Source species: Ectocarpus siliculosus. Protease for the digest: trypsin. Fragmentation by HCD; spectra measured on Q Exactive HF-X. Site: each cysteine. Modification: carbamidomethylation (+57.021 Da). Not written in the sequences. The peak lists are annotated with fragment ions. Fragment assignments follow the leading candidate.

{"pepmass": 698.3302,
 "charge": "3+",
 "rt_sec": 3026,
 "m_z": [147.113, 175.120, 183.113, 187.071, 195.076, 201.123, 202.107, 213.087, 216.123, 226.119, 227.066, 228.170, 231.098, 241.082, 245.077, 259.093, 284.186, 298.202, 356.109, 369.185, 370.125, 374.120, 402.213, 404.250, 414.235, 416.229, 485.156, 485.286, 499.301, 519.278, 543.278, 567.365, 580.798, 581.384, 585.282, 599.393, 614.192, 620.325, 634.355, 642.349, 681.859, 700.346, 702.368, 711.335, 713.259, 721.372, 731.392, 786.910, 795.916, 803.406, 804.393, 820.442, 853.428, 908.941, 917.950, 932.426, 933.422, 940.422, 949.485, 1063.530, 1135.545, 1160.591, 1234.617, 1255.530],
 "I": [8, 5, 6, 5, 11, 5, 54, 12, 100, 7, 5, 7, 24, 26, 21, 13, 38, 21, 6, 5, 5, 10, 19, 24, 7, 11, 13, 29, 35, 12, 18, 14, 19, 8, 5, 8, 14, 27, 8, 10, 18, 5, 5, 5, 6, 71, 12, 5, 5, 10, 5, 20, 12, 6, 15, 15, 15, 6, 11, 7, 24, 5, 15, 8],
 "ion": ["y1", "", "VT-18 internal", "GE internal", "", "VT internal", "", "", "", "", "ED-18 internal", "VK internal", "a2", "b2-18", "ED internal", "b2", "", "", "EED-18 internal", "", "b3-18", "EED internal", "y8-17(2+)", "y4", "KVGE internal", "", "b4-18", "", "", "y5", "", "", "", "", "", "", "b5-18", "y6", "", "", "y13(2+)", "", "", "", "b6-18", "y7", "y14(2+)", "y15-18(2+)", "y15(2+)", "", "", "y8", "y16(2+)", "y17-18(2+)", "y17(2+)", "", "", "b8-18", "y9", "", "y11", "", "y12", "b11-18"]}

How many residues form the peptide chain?
19 residues.

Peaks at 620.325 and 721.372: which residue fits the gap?
With a residue mass of 101.048, threonine (T) matches the gap of 101.047.

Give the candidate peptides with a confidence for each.
EEEDEVKVGEEVTTDSGLK
Assignment confidence: very high, 99%

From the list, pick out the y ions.
y1, y4, y5, y6, y7, y8, y9, y11, y12, y13, y14, y15, y16 and y17.

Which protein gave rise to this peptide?
peptidylprolyl isomerase (FKB2, D7FVA7), residues 91 to 109.

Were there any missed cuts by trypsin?
It contains 1, located after K7.

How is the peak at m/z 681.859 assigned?
Peak m/z 681.859 -> y13(2+): the last 13 residues (KVGEEVTTDSGLK), charge 2+.